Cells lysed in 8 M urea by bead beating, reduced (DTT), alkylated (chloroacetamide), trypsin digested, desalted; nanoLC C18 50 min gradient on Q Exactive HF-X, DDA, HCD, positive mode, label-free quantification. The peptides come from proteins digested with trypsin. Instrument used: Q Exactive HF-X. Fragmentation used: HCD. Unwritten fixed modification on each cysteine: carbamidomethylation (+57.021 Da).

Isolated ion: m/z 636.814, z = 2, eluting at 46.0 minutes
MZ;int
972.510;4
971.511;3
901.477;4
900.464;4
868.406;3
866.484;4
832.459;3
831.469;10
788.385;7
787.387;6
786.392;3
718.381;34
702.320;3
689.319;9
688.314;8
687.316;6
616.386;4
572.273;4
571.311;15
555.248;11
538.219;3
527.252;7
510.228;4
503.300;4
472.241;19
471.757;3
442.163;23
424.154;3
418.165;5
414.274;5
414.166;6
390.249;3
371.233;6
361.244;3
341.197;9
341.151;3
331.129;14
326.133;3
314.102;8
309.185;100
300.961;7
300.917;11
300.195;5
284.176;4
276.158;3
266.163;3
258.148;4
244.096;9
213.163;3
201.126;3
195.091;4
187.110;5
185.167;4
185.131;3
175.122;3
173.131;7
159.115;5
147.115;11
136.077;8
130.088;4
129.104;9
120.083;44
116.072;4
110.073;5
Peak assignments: immonium H (110.073) | immonium F (120.083) | y1-H2O (129.104) | y1-NH3 (130.088) | y1 (147.115) | y2-H2O (266.163) | y2 (284.176) | b3 (314.102) | int. MGH (326.133) | int. SDQ (331.129) | y3 (341.197) | a4 (414.166) | b4-H2O (424.154) | b4 (442.163) | y8-NH3++ (471.757) | y4 (472.241) | a5 (527.252) | b5-NH3 (538.219) | b5 (555.248) | y5 (571.311) | b6 (702.320) | y6 (718.381) | y7 (831.469)
Best match: [Gln->pyro-Glu]-QSDQIFVMGHK
Estimated probability: 99%
Chemical formula: C56H85N15O17S | Calculated mass: 1271.5969 Da | Cleavages seen: 8 of 10 | Neutral mass: 1271.613 Da | Residues the ladder does not order: Q1-D3